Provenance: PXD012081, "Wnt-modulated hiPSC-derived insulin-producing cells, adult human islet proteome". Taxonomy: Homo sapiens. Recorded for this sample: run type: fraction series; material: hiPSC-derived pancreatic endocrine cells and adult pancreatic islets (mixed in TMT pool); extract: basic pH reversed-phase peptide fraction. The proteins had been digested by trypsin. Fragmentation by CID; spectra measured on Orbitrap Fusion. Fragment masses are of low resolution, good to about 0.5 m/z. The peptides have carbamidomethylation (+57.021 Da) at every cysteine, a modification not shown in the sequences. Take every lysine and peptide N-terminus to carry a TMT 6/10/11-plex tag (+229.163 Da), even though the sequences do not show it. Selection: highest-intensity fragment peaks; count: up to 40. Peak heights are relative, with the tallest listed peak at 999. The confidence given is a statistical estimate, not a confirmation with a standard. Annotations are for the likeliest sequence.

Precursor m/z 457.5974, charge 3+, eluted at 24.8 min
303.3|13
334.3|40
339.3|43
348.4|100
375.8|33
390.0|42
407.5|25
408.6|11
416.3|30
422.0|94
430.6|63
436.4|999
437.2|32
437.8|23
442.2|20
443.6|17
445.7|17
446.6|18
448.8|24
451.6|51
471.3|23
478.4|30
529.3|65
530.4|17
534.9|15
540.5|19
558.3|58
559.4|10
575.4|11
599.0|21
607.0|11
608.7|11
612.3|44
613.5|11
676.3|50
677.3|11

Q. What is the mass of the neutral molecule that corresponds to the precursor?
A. 1369.770 Da, found by subtracting 1.00728 from the m/z and multiplying the difference by 3.

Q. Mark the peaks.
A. y3 +IQR = 416.3, y4 +L = 529.3, y5 +M[+15.9949] = 676.3, b3 +AGL = 471.3, b4 +S = 558.3, b5²⁺ +H = 348.4, b6²⁺ +M[+15.9949] = 422.0, y4 iso1 = 530.4, b4 iso1 = 559.4

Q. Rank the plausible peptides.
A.
  AGLSHM[+15.9949]LIQR, probability 0.99